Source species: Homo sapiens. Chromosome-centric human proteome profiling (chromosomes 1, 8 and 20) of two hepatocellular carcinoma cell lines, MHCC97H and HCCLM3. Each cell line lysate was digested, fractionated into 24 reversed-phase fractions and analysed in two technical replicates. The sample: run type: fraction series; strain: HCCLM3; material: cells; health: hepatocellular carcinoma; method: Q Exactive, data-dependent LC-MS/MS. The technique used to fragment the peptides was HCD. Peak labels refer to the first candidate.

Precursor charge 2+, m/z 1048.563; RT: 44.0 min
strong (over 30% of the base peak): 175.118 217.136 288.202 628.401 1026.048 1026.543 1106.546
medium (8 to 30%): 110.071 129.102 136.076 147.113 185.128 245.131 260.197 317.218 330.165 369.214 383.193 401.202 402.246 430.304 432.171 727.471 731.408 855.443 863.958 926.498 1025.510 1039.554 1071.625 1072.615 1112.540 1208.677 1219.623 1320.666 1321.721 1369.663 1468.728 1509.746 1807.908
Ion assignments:
110.07  imm(H)
129.10  y1-18
147.11  y1
217.14  a2
245.13  b2
260.20  y2
317.22  y3
369.21  internal AVPT
430.30  y4
432.17  internal TSQD
628.40  y6
727.47  y7
926.50  y17^2
1025.51  b9
1039.55  prec-18^2
1071.63  y10
1112.54  b10
1208.68  y11
1369.66  b12
1468.73  b13
Putative peptide: MITSQDVLHSWAVPTLGLK, confident
Mods: none; Calculated mass: 2095.1136 Da; Intensity explained: 48%; Bonds covered: 10 of 18; From protein: Cytochrome c oxidase subunit 2 (MT-CO2, P00403); Location: 153-171; Species: Homo sapiens